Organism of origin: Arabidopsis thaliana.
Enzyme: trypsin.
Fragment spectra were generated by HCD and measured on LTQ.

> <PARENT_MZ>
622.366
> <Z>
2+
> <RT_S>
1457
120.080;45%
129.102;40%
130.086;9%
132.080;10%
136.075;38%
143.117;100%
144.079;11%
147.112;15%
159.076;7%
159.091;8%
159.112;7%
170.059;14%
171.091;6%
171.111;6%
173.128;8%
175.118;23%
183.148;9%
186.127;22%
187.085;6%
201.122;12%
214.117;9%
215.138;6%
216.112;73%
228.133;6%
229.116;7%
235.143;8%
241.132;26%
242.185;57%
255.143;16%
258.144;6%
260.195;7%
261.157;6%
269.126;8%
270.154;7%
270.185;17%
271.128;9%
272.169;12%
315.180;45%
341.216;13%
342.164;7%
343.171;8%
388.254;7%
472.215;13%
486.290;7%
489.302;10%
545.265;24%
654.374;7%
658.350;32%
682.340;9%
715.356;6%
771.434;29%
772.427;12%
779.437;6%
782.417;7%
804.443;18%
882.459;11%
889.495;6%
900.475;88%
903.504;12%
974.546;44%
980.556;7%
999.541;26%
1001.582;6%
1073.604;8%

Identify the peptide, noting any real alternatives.
(cam)-IVAVSDITGAIK
Conf.: high

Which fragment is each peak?
129.102 y1-18, 130.086 y1-17, 143.117 a1, 147.112 y1, 171.111 b1, 242.185 a2, 258.144 int(AVS), 260.195 y2, 341.216 b3, 388.254 y4, 489.302 y5, 804.443 y8, 903.504 y9, 974.546 y10, 1073.604 y11

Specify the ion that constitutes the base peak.
Assignment for m/z 143.117: a1, i.e. the first residue (I), charge 1+, minus CO.

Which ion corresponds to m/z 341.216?
The signal at m/z 341.216 corresponds to b3, namely the first 3 residues (IVA), charge 1+.

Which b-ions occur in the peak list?
b1 and b3.